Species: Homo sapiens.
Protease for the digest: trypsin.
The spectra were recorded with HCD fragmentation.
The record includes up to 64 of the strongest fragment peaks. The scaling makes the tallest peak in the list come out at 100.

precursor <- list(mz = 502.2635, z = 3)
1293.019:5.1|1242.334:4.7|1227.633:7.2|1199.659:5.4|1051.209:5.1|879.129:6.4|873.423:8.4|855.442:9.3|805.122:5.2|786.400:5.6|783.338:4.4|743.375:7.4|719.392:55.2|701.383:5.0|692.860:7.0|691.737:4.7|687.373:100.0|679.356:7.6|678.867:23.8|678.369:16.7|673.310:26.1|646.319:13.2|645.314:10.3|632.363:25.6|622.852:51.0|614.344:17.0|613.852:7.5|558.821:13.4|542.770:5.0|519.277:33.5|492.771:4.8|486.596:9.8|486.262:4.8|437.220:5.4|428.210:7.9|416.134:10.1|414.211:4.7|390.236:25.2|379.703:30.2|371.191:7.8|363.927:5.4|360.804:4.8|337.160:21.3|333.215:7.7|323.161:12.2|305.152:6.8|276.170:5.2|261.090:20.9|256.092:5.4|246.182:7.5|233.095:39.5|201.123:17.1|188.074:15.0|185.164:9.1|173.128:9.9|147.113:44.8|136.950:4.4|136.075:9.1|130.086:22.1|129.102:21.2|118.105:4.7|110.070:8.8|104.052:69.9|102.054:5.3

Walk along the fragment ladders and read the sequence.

Since the precursor at m/z 502.2635 has charge 3+, its neutral mass is 1503.769 Da.

Take water plus a proton (19.018) as the start and read the y series from the C-terminus:
y1 147.113: +128.095 = K
y2 246.182: +99.069 = V
y3 333.215: +87.033 = S
y4 390.236: +57.021 = G
y5 519.277: +129.041 = E
y6 632.363: +113.086 = L/I
y7 719.392: +87.029 = S
Last y ion to MH+: 785.38 = unidentified residues

b ions read from the N-terminal end; the starting point is a proton (1.007):
b2 261.090: +260.083 = tentatively E + M, order unknown
b ion 673.310: +412.220 = unidentified residues
b ion 786.400: +113.090 = L/I
b ion 873.423: +87.023 = S

Sequence with mass gaps: (260.083 Da)(412.220 Da)LSLEGSVK. Mass does not tell L from I, so L stands for either.

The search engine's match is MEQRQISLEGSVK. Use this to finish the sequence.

The gap of 260.083 is ME, calculated 260.083.
The gap of 412.220 is QRQ, calculated 412.218.
Peptide mass: 1503.772 Da (calculated).

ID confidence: very high, 99%
Marked peaks: 102.054 = immonium E | 104.052 = immonium M | 129.102 = y1-H2O | 130.086 = y1-NH3 | 147.113 = y1 | 173.128 = int(IS-CO) | 201.123 = int(IS) | 233.095 = a2 | 246.182 = y2 | 261.090 = b2 | 333.215 = y3 | 337.160 = b5²⁺ | 390.236 = y4 | 414.211 = int(EQR) | 428.210 = b7-H2O²⁺ | 437.220 = b7²⁺ | 519.277 = y5 | 558.821 = y10²⁺ | 613.852 = y11-H2O²⁺ | 614.344 = y6-H2O | 622.852 = y11²⁺ | 632.363 = y6 | 645.314 = a5 | 673.310 = b5 | 678.369 = y12-H2O²⁺ | 678.867 = y12-NH3²⁺ | 687.373 = y12²⁺ | 701.383 = y7-H2O | 719.392 = y7 | 786.400 = b6 | 873.423 = b7